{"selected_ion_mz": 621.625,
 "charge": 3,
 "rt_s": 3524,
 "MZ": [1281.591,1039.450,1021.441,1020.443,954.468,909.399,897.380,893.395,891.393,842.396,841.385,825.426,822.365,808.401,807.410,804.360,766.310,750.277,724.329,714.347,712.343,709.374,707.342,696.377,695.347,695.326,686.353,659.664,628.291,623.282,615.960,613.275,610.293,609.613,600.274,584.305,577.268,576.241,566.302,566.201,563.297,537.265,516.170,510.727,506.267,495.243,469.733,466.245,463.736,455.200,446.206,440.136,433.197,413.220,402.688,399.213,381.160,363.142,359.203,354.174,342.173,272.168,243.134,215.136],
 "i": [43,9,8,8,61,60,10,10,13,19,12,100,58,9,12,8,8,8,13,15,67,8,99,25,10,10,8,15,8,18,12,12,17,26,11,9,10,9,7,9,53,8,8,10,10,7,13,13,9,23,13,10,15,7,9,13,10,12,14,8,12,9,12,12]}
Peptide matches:
  ENHIFALESDSGGFSPR | secure
Molecular formula: C81H119N23O28; Calculated mass: 1861.8595 Da; Intensity explained: 64%; Measured neutral mass: 1861.853 Da
Fragment assignments: [(825.426, "b7"), (707.342, "y7"), (712.343, "b6"), (954.468, "b8"), (909.399, "y9"), (822.365, "y8"), (563.297, "y5"), (455.200, "y9++"), (623.282, "b5-H2O"), (359.203, "y3"), (891.393, "y9-H2O"), (446.206, "y9-H2O++"), (363.142, "b3-H2O"), (615.960, "precursor-NH3+++"), (215.136, "internal-LE-CO"), (243.134, "internal-LE"), (807.410, "b7-H2O"), (613.275, "b11-H2O++"), (342.173, "y3-NH3"), (510.727, "y10-H2O++"), (506.267, "y4"), (695.326, "b6-NH3"), (272.168, "y2"), (808.401, "b7-NH3"), (402.688, "y8-H2O++"), (804.360, "y8-H2O"), (1021.441, "y10-NH3"), (354.174, "y7++"), (1020.443, "y10-H2O"), (413.220, "b7++")]

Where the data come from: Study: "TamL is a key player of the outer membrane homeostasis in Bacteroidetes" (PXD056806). Organism(s): Flavobacterium johnsoniae. The study asks what the TamA-like lipoprotein TamL does in the Bacteroidota Flavobacterium johnsoniae, using an IPTG-controlled TamL depletion strain. Cells were grown with IPTG (TamL expressed) or without it (TamL depleted), and outer membrane fractions and outer membrane vesicles were compared by label-free proteomics, with lipidomics and pull-downs as further analyses. Recorded for this sample: medium: CYE medium. Proteins were proteolysed with trypsin. Measurements were performed with timsTOF Pro as the instrument.